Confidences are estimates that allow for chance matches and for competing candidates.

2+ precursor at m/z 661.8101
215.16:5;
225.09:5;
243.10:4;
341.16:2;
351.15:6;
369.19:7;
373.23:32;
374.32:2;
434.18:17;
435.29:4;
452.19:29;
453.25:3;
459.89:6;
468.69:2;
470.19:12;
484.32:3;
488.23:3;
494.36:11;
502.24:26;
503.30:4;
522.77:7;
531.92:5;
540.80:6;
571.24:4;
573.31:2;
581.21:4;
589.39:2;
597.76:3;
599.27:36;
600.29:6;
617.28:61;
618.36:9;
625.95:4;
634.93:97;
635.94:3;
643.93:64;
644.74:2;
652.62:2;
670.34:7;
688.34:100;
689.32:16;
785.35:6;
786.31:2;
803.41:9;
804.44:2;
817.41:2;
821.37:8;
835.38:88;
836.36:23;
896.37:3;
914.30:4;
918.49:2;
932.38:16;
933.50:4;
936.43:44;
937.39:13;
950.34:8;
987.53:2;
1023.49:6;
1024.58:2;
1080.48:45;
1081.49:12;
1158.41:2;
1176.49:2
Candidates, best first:
1) ELGSTFADEPEK: very high
Elemental formula: C57H87N13O23
Calculated mass: 1321.6038 Da
Intensity explained: 67%
Backbone bonds with an ion: 8 of 11
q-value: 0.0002
Organism: Haloferax volcanii
Ions assigned:
y(3): 373.23
y(4): 502.24
y(5): 617.28
y(6): 688.34
y(7): 835.38
y(8): 936.43
y(9): 1023.49
y(10): 1080.48
y(10)++: 540.80
b(2): 243.10
b(5): 488.23
b(8): 821.37
b(9): 950.34
y(4)-H2O: 484.32
y(5)-H2O: 599.27
y(6)-H2O: 670.34
y(7)-H2O: 817.41
b(2)-H2O: 225.09
b(4)-H2O: 369.19
b(5)-H2O: 470.19
b(8)-H2O: 803.41
b(9)-H2O: 932.38
a(2): 215.16
y(3) isotope: 374.32
y(4) isotope: 503.30
y(5) isotope: 618.36
y(6) isotope: 689.32
b(8)-H2O isotope: 804.44
y(7) isotope: 836.36
b(9)-H2O isotope: 933.50
y(8) isotope: 937.39
y(9) isotope: 1024.58
y(10) isotope: 1081.49

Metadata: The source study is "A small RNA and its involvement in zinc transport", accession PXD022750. This one is from Haloferax volcanii. Sample conditions: strain: H66; genotype: wild type; material: cells; extract: cytosolic fraction; medium: Hv-Ca medium with uracil; time: exponential phase (OD650 0.6-0.74). The protein sample was treated with trypsin for digestion. Acquisition: CID on LTQ Orbitrap Velos. Fragment masses are of low resolution, good to about 0.5 m/z.